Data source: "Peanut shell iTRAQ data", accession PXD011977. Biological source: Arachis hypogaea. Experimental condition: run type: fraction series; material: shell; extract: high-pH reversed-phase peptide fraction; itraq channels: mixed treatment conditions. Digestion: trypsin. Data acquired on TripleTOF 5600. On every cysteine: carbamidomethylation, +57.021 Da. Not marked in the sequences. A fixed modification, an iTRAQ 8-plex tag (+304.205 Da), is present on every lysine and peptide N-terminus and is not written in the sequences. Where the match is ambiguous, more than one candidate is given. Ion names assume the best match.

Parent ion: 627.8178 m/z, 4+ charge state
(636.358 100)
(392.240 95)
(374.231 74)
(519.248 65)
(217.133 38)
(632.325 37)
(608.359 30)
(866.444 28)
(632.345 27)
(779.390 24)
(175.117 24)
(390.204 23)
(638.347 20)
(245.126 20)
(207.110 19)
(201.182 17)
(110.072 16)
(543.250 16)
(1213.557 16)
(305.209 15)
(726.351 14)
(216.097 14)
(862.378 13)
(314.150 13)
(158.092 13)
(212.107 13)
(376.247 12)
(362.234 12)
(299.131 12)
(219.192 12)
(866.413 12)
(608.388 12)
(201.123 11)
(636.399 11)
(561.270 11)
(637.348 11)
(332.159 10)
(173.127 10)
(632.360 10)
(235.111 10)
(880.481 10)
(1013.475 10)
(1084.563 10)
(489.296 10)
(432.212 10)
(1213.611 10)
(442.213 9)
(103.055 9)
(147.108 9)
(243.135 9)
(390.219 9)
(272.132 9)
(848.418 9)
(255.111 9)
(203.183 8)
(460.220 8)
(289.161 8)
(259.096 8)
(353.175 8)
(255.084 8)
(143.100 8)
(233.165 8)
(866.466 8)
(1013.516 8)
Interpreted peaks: 175.12 y1 +R | 289.16 y2 +N | 390.20 y3 +T | 519.25 y4 +E | 632.35 y5 +L | 779.39 y6 +F | 866.44 y7 +S | 1013.52 y8 +F | 1084.56 y9 +A | 1213.56 y10 +E | 392.24 b1 +S | 489.30 b2 +P | 636.36 b3 +F | 880.48 b5 +PF | 158.09 y1-NH3 | 272.13 y2-NH3 | 848.42 y7-H2O | 608.36 a3 | 173.13 internal TV-CO | 201.12 internal TV | 216.10 internal SQ | 217.13 internal PF-CO | 245.13 internal PF | 314.15 internal PFS-H2O | 332.16 internal PFS | 305.21 whole tag
Possible identities:
- SPFPFSQTVEAFSFLETNR 99%
PTMs: only the fixed ones
Mass error: -8.7 ppm
Protein: Enoyl reductase (ER) domain-containing protein (Ahy_B06g085054, A0A444YTE4)
Protein positions: 289-307
Measured neutral mass: 2507.242 Da